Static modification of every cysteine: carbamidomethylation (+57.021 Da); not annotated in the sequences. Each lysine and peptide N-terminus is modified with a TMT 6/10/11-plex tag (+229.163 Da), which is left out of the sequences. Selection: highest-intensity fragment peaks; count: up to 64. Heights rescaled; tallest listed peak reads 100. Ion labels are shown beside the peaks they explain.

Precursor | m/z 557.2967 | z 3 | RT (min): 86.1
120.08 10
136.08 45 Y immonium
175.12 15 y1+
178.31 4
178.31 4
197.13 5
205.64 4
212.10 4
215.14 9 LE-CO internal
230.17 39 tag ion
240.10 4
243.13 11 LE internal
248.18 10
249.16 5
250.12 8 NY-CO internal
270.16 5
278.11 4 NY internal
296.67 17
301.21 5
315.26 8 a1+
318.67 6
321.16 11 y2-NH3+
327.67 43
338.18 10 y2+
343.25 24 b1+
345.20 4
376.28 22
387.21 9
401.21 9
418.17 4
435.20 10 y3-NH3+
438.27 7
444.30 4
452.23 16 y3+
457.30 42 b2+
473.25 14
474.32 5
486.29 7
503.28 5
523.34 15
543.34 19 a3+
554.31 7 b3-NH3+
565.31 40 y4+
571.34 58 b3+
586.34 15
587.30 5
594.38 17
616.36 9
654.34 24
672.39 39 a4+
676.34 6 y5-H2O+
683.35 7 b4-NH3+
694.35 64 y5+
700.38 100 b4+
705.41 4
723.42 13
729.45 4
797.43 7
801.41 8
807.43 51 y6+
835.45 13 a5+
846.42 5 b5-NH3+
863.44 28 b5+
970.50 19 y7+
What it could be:
* LNNEYLELNYR: 99%
Elemental formula: C72[13C]4H117N18[15N]O23 | Error: +0.5 ppm | Explained intensity: 68% | Bond coverage: 10 of 10 | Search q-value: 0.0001 | Protein: Neprilysin (Mme, Q61391) | Protein positions: 493-503 | Species: Mus musculus | Neutral mass: 1668.868 Da

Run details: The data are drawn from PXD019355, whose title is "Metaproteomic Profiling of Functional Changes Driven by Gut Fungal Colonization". Species of origin: Mus musculus. Experimental condition: material: jejunal tissue. Proteolytic enzyme: trypsin. The instrument was Orbitrap Fusion Lumos, and the fragmentation method was HCD.